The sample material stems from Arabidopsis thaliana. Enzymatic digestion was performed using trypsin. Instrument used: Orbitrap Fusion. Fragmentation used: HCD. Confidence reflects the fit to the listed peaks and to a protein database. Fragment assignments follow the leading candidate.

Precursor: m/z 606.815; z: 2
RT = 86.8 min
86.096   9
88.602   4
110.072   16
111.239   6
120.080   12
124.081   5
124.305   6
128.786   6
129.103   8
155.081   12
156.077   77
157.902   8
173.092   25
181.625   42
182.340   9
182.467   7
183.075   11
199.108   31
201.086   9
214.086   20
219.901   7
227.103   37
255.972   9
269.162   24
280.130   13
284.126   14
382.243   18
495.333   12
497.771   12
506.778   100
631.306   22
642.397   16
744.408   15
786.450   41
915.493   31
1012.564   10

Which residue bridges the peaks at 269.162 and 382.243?
The separation is 113.081, consistent with leucine or isoleucine (L/I) at residue mass 113.084.

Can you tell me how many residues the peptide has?
11 residues in total.

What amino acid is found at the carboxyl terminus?
Histidine, i.e. H.

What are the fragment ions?
86.096 (imm. L/I), 110.072 (imm. H), 120.080 (imm. F), 156.077 (y1), 173.092 (a2), 183.075 (b2-H2O), 199.108 (int. PE-CO), 201.086 (b2), 227.103 (int. PE), 269.162 (y2), 280.130 (b3-H2O), 284.126 (int. PEG), 382.243 (y3), 495.333 (y4), 497.771 (y9-H2O++), 506.778 (y9++), 631.306 (int. PEGSFI), 642.397 (y5), 786.450 (y7), 915.493 (y8), 1012.564 (y9)

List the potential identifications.
EAPEGSFILLH
Confidence in the match: very high
Lower-ranked matches: -

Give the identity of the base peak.
m/z: 506.778 | Ion: y9++ | Description: the last 9 residues (PEGSFILLH), charge 2+

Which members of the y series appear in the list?
y1, y2, y3, y4, y5, y7, y8 and y9.

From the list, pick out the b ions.
b2.

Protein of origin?
Aspartate aminotransferase, chloroplastic (ASP5, P46248), residues 219 to 229; it is shared, with other genes numbering 3.